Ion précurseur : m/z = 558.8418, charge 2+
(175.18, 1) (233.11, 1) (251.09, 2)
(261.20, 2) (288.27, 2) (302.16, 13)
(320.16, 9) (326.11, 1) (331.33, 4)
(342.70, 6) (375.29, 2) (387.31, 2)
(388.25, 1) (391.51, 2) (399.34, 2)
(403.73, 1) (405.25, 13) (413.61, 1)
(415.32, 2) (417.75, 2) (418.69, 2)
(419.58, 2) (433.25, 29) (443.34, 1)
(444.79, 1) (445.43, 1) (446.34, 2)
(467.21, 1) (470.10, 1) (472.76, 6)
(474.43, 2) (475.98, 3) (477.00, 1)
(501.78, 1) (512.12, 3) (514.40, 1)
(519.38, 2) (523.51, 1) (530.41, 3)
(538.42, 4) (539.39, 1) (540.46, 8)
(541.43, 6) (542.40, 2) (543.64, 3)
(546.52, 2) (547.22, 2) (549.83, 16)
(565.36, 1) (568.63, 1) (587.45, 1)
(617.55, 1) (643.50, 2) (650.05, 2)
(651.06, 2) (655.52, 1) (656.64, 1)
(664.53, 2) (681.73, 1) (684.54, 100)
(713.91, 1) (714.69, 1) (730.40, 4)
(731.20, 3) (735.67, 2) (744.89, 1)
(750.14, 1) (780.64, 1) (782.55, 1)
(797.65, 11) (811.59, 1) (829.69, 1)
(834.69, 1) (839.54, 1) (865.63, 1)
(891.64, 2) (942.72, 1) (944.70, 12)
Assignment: ATFLPLSVIR - near certain
Elemental formula: C53H89N13O13 | Backbone bonds with an ion: 6 of 9 | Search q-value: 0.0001 | Species: Bacillus subtilis | Precursor neutral mass: 1115.669 Da | Residues whose order the peaks leave open: A1-T2, V8-R10
Labelled peaks:
y3: 387.31
y4: 474.43
y6: 684.54
y7: 797.65
y7++: 399.34
y8: 944.70
b3: 320.16
b4: 433.25
b5: 530.41
b7: 730.40
b3-H2O: 302.16
a4: 405.25
precursor-H2O++: 549.83

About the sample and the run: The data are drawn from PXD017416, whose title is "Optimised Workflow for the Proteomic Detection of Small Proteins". Material from Bacillus subtilis subsp. subtilis str. 168 was analysed. Experimental condition: strain: 168 trp+; material: cells; extract: trypsin digest; method: LTQ Orbitrap Elite, CID. The digest was prepared with trypsin. Fragmentation was done with CID. Fragment tolerance: 0.5 m/z.